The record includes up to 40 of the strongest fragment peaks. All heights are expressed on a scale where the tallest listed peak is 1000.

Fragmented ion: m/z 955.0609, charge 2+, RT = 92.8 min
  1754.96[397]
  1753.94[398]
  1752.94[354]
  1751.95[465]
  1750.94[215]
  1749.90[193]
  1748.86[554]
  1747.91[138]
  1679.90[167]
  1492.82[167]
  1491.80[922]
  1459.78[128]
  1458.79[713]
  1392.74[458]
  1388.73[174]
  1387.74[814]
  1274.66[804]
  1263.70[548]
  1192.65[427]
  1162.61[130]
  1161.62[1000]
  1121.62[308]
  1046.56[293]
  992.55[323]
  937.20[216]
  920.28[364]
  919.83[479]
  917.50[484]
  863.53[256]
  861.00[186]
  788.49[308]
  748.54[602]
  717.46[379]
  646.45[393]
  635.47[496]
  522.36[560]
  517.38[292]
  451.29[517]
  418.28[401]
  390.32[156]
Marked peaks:
- 390.32: a(1)
- 418.28: b(1)
- 451.29: y(1)
- 517.38: b(2)
- 522.36: y(2)
- 635.47: y(3)
- 646.45: b(3)
- 717.46: b(4)
- 748.54: y(4)
- 788.49: b(5)
- 863.53: y(5)
- 917.50: b(6)
- 992.55: y(6)
- 1046.56: b(7)
- 1121.62: y(7)
- 1161.62: b(8)
- 1162.61: b(8) isotope
- 1192.65: y(8)
- 1263.70: y(9)
- 1274.66: b(9)
- 1387.74: b(10)
- 1388.73: b(10) isotope
- 1392.74: y(10)
- 1458.79: b(11)
- 1459.78: b(11) isotope
- 1491.80: y(11)
- 1492.82: y(11) isotope
Candidate sequences:
#1 [+304.2071]-IVEAAEEDILAK[+304.2071] [0.99]
Formula: C73[13C]14H147N15[15N]4O27 | Matched intensity: 75%

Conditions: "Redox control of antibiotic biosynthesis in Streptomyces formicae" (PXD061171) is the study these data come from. Sampled organism(s): Streptomyces formicae. Experimental condition: material: whole-cell biomass; medium: SFM agar; time: 5 days growth. Proteins were subjected to digestion with trypsin. The measurements used Orbitrap Eclipse as the mass spectrometer and CID for fragmentation. Fragments were measured at unit resolution, so match them within 0.5 m/z.